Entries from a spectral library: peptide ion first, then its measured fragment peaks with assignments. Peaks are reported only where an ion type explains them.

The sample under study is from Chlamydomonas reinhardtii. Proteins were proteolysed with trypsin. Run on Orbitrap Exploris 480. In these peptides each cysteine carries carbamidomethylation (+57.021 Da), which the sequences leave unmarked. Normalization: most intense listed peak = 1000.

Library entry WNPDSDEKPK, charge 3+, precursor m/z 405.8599
129.103 = 1000 y1-H2O
130.087 = 145 y1-NH3
147.113 = 204 y1
159.092 = 678 Imm-W
226.156 = 137 y2-H2O
242.151 = 114 y4-H2O²⁺
244.166 = 410 y2
284.104 = 333 b2-NH3
458.225 = 149 y8²⁺
501.306 = 117 y4
616.333 = 126 y5
703.362 = 226 y6
818.388 = 190 y7
Certainty: 99%

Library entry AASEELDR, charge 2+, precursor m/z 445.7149
143.082 = 369 b2
158.093 = 107 y1-NH3
175.120 = 677 y1
403.231 = 165 y3
532.273 = 489 y4
661.317 = 221 y5
748.349 = 1000 y6
819.387 = 141 y7
Certainty: 99%